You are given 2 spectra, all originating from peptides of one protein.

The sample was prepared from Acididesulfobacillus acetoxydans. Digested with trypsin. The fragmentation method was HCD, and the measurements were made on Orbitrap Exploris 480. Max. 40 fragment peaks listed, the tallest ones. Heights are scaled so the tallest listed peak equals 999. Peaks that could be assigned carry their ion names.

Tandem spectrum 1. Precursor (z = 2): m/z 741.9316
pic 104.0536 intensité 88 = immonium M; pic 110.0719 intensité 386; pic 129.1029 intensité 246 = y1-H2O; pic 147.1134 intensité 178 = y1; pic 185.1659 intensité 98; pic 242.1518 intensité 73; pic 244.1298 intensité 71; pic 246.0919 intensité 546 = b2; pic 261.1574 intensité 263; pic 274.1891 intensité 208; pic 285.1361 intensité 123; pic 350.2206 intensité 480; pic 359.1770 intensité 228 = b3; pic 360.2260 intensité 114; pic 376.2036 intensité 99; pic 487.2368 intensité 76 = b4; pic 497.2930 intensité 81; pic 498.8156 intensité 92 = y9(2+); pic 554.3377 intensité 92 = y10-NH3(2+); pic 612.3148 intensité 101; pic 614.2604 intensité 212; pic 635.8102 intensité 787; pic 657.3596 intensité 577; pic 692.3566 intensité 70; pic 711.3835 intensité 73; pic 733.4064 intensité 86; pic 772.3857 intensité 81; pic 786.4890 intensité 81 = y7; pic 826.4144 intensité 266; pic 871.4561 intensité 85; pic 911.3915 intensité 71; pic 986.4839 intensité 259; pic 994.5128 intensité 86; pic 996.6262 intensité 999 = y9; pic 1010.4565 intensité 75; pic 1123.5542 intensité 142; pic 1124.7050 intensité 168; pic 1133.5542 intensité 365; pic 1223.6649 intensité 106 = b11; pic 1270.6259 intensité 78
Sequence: MNIQPLGDRVVIK
Certainty: confident
Other contenders: none found
Looks chimeric with: VIHFDVDPAEVNK (2+, m/z 741.89): 261.1574 [y2], 350.2206 [b3], 360.2260 [y3], 497.2930 [b4], 612.3148 [b5], 657.3596 [y6], 711.3835 [b6], 772.3857 [y7], 826.4144 [b7], 871.4561 [y8], 986.4839 [y9], 1123.5542 [b10], 1133.5542 [y10]

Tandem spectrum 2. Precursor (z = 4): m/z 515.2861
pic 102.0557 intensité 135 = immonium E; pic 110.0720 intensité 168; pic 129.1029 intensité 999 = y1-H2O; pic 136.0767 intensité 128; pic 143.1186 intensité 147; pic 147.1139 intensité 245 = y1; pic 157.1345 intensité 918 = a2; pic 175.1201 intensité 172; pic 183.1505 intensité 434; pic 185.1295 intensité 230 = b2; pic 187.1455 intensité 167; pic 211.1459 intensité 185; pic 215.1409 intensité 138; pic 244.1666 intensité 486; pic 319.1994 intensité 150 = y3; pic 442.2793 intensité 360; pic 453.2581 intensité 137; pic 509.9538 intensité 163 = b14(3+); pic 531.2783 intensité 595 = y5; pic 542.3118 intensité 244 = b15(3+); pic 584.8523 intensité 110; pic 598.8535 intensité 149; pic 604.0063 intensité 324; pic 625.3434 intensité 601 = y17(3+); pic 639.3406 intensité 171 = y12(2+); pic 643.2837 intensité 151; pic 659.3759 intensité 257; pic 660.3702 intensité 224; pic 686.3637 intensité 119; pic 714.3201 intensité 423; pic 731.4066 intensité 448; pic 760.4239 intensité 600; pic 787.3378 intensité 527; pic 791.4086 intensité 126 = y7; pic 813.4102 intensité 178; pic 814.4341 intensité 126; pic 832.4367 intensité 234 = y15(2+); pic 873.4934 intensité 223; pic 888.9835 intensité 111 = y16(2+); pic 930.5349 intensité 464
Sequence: ALPLEEKTKSGIIM(+15.99)PDTAK
Certainty: confident
Other contenders: none found

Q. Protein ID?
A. Co-chaperonin GroES (groES, A0A8S0XB40).

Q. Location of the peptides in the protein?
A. MNIQPLGDRVVIK (1-13), ALPLEEKTKSGIIMPDTAK (14-32).

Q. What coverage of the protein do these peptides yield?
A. Residue count: 32 covered of 94 total (34%).